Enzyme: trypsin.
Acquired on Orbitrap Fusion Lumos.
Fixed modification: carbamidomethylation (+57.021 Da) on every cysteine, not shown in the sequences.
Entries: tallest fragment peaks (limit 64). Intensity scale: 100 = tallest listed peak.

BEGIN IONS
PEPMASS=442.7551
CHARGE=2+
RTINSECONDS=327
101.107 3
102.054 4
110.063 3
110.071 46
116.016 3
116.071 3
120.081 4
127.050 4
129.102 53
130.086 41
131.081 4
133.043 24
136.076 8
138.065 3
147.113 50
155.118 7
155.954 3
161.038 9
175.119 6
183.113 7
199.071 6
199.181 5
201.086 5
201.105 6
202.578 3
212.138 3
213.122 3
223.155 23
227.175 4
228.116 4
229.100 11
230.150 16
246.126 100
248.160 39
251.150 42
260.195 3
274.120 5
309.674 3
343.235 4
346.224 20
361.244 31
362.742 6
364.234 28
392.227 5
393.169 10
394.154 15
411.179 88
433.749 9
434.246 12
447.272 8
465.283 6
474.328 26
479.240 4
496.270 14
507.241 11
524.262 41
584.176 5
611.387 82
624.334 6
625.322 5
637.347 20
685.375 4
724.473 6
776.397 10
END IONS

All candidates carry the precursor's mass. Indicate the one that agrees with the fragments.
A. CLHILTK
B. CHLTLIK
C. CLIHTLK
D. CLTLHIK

Answer: A, CLHILTK.

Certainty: high, 99%
Assignments: 101.107 imm(K) | 110.071 imm(H) | 129.102 y1-H2O | 130.086 y1-NH3 | 133.043 a1 | 147.113 y1 | 199.181 internal IL-CO | 223.155 internal LH-CO | 227.175 internal IL | 230.150 y2-H2O | 246.126 a2 | 248.160 y2 | 251.150 internal LH | 274.120 b2 | 343.235 y3-H2O | 361.244 y3 | 362.742 y6(2+) | 364.234 internal LHI | 393.169 b3-H2O | 411.179 b3 | 433.749 precursor-H2O(2+) | 434.246 precursor-NH3(2+) | 465.283 internal HILT | 474.328 y4 | 496.270 a4 | 524.262 b4 | 611.387 y5 | 637.347 b5 | 724.473 y6